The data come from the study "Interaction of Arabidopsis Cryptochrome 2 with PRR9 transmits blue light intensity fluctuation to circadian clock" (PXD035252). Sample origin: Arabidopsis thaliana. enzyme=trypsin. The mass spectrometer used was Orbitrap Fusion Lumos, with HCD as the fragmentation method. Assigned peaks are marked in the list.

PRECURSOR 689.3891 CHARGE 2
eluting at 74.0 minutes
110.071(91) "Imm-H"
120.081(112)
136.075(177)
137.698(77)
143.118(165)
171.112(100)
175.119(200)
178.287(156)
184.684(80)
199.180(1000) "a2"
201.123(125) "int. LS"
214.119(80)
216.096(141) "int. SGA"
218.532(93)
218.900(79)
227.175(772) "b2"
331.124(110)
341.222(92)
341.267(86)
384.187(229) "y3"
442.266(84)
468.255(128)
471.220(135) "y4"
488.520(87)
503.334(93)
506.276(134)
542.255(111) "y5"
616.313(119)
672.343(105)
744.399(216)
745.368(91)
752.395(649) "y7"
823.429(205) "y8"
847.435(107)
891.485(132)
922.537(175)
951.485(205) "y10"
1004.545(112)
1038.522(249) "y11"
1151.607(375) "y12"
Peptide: IILSGAAPLASHVE
Chance of being right: 0.99
Not ruled out: none
PTMs: none
Chemical formula: C62H104N16O19
Calculated mass: 1376.7664 Da
Precursor error: -2.0 ppm
Intensity explained: 57%
Bonds covered: 8 of 13
Neutral mass: 1376.764 Da
Order not fixed by the main ion series: G5-A6, P8-L9, H12-E14